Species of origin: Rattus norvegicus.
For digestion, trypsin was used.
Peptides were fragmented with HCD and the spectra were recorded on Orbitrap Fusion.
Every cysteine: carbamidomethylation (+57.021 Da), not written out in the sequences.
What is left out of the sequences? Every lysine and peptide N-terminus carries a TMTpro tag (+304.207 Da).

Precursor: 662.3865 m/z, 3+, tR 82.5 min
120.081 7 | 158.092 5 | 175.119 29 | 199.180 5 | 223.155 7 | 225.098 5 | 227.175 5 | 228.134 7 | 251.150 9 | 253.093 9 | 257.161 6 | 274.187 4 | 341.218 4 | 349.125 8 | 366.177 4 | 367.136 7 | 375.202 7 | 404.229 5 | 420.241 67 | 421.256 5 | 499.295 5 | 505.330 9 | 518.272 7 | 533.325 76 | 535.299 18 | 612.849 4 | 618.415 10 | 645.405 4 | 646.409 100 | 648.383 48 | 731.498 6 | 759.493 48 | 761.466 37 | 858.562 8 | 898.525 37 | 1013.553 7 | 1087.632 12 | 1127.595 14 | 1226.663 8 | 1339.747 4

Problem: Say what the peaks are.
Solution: 646.409 is b3 | 533.325 is b2 | 420.241 is b1 | 648.383 is y5 | 759.493 is b4 | 761.466 is y6 | 898.525 is y7 | 175.119 is y1 | 535.299 is y4 | 1127.595 is y9 | 1087.632 is b7 | 618.415 is a3 | 251.150 is int(HL) | 505.330 is a2 | 253.093 is int(DH) | 1226.663 is y10 | 858.562 is b5 | 223.155 is int(HL-CO) | 375.202 is int(LNF) | 1013.553 is y8 | 518.272 is y4-NH3 | 367.136 is int(NDH) | 228.134 is int(LN) | 120.081 is imm. F | 257.161 is y2-NH3 | 731.498 is a4 | 227.175 is int(IL) | 225.098 is int(DH-CO) | 199.180 is int(IL-CO) | 404.229 is y3-NH3 | 158.092 is y1-NH3 | 421.256 is y3 | 1339.747 is y11 | 341.218 is int(LLN) | 612.849 is b8(2+) | 366.177 is int(DHL) | 274.187 is y2

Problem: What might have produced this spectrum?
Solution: DILLVNDHLLNFVR
Estimated probability: 0.99
Could also be: -